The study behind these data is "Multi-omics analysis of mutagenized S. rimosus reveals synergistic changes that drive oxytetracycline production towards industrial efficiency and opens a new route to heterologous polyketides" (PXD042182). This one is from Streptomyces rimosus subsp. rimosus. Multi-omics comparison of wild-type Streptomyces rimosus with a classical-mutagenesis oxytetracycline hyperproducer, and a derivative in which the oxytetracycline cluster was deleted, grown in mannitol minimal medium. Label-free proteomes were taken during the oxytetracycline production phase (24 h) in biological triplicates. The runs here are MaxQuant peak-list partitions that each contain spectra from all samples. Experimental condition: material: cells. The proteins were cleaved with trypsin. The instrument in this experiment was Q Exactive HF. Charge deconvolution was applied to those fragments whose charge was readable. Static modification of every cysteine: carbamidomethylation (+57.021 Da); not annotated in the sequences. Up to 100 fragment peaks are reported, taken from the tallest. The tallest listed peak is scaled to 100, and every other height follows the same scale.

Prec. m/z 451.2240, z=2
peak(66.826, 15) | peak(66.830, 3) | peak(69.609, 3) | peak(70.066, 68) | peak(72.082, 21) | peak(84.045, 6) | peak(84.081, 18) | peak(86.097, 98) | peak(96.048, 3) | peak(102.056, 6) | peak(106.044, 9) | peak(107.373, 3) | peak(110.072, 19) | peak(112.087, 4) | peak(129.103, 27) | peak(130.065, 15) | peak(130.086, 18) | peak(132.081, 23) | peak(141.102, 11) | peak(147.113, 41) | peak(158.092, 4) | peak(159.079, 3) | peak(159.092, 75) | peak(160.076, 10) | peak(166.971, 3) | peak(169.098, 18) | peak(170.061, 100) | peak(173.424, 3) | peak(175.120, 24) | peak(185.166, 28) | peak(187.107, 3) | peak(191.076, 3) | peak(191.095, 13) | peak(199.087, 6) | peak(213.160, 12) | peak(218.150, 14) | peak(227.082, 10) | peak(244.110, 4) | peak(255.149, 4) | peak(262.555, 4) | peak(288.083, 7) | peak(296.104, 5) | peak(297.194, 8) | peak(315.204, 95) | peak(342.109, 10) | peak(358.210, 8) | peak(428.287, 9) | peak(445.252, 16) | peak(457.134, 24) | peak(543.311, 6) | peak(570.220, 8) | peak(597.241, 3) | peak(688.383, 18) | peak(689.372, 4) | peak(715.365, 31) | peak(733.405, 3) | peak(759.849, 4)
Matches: {"WGDDIPAK": "99%"}
Modified residues: none; Calculated mass: 900.4341 Da; Matched intensity: 54%; Cleavages seen: 7 of 7; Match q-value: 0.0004; Source protein: Acetyl-coenzyme A synthetase (acsA2, A0ABY3Z215); Taxon: Streptomyces rimosus; Neutral mass: 900.433 Da; Order not shown by the fragments: none
Peak identities:
70.066	Imm-P
84.081	Imm-K-NH3
86.097	Imm-L/I
129.103	y1-H2O+
130.086	y1-NH3+
141.102	internal PA-CO
147.113	y1+
159.092	Imm-W
169.098	internal PA
218.150	y2+
244.110	b2+
288.083	internal GDD
297.194	y3-H2O+
315.204	y3+
428.287	y4+
543.311	y5+
715.365	y7+